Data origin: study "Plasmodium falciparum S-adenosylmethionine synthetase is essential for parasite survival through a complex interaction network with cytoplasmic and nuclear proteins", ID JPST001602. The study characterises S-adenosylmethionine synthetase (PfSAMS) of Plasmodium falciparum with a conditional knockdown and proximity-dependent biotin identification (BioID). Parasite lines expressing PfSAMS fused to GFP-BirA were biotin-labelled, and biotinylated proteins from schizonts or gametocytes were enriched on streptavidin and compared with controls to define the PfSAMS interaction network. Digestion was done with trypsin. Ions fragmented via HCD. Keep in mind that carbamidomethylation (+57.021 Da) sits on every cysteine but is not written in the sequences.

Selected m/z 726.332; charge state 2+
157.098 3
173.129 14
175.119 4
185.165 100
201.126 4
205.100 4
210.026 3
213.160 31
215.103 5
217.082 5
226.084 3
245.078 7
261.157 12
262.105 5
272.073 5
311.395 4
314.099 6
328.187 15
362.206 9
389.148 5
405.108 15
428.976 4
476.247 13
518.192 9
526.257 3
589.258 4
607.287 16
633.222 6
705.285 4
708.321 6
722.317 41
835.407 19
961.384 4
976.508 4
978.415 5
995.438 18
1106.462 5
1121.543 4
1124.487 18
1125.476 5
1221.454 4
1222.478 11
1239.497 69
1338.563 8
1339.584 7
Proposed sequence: IVDECIDMNTNK
Match probability: 0.99
Theoretical neutral mass: 1450.6432 Da; Explained intensity: 81%; Bond coverage: 10 of 11; Observed mass: 1450.649 Da
Ion assignments: 185.165 (a2), 1239.497 (y10), 722.317 (y6), 213.160 (b2), 835.407 (y7), 1124.487 (y9), 995.438 (y8), 607.287 (y5), 328.187 (b3), 405.108 (int. DEC), 476.247 (y4), 261.157 (y2), 1222.478 (y10-17), 362.206 (y3), 518.192 (int. DECI), 1338.563 (y11), 245.078 (int. DE), 978.415 (y8-17), 217.082 (int. DE-28), 215.103 (int. VD), 1106.462 (y9-18), 389.148 (int. CID), 705.285 (y6-17)